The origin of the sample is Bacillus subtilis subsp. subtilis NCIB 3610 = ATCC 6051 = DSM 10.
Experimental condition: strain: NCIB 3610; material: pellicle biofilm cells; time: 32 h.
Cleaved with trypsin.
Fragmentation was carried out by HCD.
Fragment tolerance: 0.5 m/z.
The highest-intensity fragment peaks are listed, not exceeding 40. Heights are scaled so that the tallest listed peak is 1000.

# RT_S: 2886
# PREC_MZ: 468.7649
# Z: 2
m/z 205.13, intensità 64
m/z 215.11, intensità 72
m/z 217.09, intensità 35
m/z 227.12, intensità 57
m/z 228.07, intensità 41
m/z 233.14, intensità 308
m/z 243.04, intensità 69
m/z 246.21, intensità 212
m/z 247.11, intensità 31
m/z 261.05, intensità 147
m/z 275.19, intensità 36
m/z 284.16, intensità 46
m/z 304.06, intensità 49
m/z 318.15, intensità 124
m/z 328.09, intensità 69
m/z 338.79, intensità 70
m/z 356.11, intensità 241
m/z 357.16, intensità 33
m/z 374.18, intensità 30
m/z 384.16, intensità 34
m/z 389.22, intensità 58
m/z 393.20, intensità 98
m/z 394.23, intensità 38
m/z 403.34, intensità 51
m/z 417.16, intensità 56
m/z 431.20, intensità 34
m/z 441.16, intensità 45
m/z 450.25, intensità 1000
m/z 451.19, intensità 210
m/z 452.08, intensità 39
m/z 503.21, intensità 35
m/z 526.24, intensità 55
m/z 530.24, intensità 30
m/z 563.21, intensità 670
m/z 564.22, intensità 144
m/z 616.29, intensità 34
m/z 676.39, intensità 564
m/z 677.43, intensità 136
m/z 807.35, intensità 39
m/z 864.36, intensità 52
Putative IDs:
1. EMLLGFVK: 99%
Modified residues: none | Monoisotopic mass: 935.5150 Da | Precursor mass error: +0.2 ppm | Bonds covered: 6 of 7 | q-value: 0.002 | Species: Bacillus subtilis | Residues whose order the peaks leave open: V7-K8
Matched peaks: a2 at 233.14 | b2-H2O at 243.04 | y2 at 246.21 | b2 at 261.05 | y6++ at 338.79 | b3-H2O at 356.11 | b3 at 374.18 | y3 at 393.20 | y4 at 450.25 | y4 M+1 at 451.19 | b5-H2O at 526.24 | y5 at 563.21 | y5 M+1 at 564.22 | y6 at 676.39 | y6 M+1 at 677.43 | y7 at 807.35